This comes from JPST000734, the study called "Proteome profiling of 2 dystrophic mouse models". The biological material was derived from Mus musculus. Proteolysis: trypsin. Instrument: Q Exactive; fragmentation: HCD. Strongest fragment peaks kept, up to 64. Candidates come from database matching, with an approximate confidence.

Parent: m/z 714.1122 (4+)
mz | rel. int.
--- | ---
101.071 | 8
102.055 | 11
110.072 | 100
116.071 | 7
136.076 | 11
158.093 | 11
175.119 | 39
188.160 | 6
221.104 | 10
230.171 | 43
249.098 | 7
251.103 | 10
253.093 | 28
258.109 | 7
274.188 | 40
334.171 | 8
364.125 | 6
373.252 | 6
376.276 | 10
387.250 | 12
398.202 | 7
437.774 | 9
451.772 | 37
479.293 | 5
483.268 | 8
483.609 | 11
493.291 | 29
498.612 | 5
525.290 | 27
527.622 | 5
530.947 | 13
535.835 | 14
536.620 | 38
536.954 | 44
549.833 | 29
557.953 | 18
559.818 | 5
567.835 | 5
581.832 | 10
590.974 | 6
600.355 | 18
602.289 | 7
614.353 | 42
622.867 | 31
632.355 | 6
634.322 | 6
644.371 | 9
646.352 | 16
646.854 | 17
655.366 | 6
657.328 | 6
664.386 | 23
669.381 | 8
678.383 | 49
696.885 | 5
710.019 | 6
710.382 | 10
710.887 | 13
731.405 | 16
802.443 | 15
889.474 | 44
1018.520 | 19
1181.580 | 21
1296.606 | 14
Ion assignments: no ion series assigned
Peptide candidates: no confident match